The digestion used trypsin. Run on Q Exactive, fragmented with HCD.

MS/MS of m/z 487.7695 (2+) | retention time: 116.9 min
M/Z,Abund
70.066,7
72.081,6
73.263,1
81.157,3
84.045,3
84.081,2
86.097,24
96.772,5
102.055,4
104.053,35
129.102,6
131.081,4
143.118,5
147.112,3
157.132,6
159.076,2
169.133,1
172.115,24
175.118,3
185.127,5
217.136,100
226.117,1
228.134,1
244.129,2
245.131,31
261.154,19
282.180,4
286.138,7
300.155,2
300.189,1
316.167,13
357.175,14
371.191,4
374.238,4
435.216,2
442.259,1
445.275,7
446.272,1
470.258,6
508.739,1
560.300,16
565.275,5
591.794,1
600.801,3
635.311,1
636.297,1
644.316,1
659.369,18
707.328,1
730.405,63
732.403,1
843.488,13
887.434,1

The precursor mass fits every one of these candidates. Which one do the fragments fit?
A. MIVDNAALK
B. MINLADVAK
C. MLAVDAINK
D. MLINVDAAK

C
b and y ions with a match: 5 for A, 4 for B, 10 for C and 4 for D.

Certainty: 0.99
Marked peaks: {"72.08": "immonium V", "84.08": "immonium K-NH3", "86.10": "immonium L/I", "104.05": "immonium M", "129.10": "y1-H2O", "147.11": "y1", "157.13": "internal-LA-CO", "185.13": "internal-LA", "217.14": "a2", "228.13": "internal-IN", "244.13": "y2-NH3", "245.13": "b2", "261.15": "y2", "286.14": "internal-AVD", "300.16": "internal-DAI", "316.17": "b3", "357.18": "internal-AVDA", "374.24": "y3", "445.28": "y4", "560.30": "y5", "659.37": "y6", "730.41": "y7", "843.49": "y8"}